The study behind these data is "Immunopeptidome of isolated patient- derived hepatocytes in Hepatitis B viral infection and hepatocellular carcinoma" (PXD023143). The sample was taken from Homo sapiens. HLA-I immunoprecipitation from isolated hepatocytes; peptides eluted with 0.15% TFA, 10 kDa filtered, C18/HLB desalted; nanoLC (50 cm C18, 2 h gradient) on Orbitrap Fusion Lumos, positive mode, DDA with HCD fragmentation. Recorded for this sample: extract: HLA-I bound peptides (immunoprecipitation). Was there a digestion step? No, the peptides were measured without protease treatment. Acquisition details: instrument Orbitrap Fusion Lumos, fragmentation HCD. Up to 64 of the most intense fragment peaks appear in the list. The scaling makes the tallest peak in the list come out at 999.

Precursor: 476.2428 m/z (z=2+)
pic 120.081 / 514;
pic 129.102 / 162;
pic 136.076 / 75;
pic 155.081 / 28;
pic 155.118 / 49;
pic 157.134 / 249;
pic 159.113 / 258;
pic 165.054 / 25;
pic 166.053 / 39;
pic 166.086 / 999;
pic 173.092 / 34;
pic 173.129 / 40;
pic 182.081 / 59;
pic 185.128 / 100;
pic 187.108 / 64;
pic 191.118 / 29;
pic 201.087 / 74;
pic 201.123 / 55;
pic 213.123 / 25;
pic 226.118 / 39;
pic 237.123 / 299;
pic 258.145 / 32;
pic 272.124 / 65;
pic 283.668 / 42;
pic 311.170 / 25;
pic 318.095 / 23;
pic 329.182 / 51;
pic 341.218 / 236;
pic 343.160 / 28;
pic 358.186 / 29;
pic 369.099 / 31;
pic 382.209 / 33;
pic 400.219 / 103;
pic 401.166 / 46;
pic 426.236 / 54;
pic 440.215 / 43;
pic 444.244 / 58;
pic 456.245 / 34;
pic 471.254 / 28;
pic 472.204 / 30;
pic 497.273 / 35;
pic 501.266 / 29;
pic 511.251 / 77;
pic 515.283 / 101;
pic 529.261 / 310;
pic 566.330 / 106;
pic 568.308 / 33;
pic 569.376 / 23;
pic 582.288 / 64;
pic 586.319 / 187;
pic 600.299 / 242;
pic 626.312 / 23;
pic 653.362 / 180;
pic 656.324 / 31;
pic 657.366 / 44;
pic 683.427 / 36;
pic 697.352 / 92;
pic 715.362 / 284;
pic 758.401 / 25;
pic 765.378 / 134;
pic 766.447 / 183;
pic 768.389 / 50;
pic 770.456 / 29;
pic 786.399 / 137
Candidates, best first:
* SVKEAAEAF (99%)
Molecular formula: C42H66N10O15 | Cleavages seen: 6 of 8 | Protein: Serine/threonine-protein kinase Sgk1 (SGK1, O00141) | Location: 410-418 | Measured neutral mass: 950.471 Da
What each peak is:
y1 +F	166.086
y2 +A	237.123
y7	765.378
b2 +SV	187.108
b4 +KE	444.244
b5 +A	515.283
b5^2+	258.145
b6 +A	586.319
b7 +E	715.362
b7^2+	358.186
b8 +A	786.399
b4-H2O	426.236
b5-H2O	497.273
b6-H2O	568.308
b7-H2O	697.352
b8-H2O	768.389
a2	159.113
a8	758.401
internal EA-CO	173.092
internal EA	201.087
internal EAA	272.124
internal KEA-H2O	311.170
internal KEA	329.182
internal AAEA	343.160
internal KEAA	400.219
internal EAAE	401.166
immonium F	120.081